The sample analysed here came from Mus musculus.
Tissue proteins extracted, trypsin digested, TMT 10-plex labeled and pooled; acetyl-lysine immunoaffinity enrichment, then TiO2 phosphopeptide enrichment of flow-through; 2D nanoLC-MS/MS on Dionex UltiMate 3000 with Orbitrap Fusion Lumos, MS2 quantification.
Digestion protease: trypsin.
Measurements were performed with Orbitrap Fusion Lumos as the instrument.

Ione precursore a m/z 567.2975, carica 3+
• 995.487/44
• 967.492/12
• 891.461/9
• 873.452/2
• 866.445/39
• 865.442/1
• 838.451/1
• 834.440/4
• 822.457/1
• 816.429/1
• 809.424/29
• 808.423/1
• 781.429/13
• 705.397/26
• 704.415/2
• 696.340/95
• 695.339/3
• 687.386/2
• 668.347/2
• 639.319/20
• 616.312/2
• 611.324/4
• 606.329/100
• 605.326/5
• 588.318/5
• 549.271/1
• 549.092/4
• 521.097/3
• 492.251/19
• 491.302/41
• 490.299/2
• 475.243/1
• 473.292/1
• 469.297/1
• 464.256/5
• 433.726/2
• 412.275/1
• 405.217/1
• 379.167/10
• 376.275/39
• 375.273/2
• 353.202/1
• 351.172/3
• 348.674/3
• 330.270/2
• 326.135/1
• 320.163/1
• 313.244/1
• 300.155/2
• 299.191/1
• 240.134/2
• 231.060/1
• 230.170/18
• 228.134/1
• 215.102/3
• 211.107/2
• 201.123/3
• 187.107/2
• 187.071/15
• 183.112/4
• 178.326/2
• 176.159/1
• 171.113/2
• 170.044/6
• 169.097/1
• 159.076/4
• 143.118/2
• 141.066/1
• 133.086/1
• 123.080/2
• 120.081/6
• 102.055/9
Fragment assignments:
y1 +K[+229.1629]: 376.275
y2 +D: 491.302
y3 +D: 606.329
y4 +V: 705.397
y4²⁺: 353.202
y5 +E: 834.440
y6 +G: 891.461
b1 +[+229.1629]-C[+45.9877]: 379.167
b2 +L: 492.251
b3 +F: 639.319
b4 +G: 696.340
b5 +L: 809.424
b6 +G: 866.445
b7 +E: 995.487
y2-H2O: 473.292
y3-H2O: 588.318
y4-H2O: 687.386
y5-H2O: 816.429
y6-H2O: 873.452
a1: 351.172
a2: 464.256
a3: 611.324
a4: 668.347
a5: 781.429
a6: 838.451
a7: 967.492
int. GL-CO: 143.118
int. GE-CO: 159.076
int. GL: 171.113
int. GE: 187.071
int. VD-CO: 187.107
int. VD: 215.102
int. GLG: 228.134
int. DD: 231.060
int. LGE: 300.155
imm. E: 102.055
imm. F: 120.081
cleaved tag: 230.170
Best match: [+229.1629]-C[+45.9877]LFGLGEVDDK[+229.1629] (confidence 99%)
Modifications: a TMT 6/10/11-plex tag on the N-terminus, methylthio (MMTS) blocking on C1 and a TMT 6/10/11-plex tag on K11
Precursor mass error: -1.2 ppm
Matched intensity: 90%
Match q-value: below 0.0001
Protein match: Kelch-like protein 41 (Klhl41, A2AUC9)
Residues: 389-399
Order not shown by the fragments: none